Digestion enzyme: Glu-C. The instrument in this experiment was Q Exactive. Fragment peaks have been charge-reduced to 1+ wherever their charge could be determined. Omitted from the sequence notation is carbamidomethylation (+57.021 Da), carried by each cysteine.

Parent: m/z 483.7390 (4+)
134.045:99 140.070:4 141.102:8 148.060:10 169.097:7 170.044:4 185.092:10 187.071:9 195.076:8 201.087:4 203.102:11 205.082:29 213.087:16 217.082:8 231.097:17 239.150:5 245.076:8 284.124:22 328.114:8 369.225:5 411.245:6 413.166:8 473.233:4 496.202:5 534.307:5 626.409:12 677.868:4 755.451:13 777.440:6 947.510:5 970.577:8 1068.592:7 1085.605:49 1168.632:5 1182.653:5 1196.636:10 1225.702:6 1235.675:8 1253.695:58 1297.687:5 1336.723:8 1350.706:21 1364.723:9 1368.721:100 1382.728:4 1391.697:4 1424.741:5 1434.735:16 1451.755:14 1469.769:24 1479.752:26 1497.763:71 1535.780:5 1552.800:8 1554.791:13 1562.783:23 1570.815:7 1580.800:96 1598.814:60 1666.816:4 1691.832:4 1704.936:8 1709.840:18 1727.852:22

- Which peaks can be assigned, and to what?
  b12 (1368.721), y1 (134.045), b14-H2O (1580.800), b13 (1497.763), b14 (1598.814), b11 (1253.695), b9 (1085.605), y2 (205.082), b13-H2O (1479.752), a13 (1469.769), b15 (1727.852), internal DPA (284.124), b12-H2O (1350.706), b15-H2O (1709.840), internal ET (231.097), internal DP (213.087), b6 (755.451), b5 (626.409), internal ET-CO (203.102), internal DP-CO (185.092), y2-H2O (187.071), internal ES (217.082), internal PA-CO (141.102), internal PADE (413.166), b11-H2O (1235.675), b8 (970.577), internal DE (245.076), a14 (1570.815), internal PA (169.097), a11 (1225.702), b2-NH3 (239.150), b10 (1182.653), b6-H2O^2 (369.225), internal EA (201.087)

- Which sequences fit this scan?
  1. VRKNKESKDPADETEAD, confident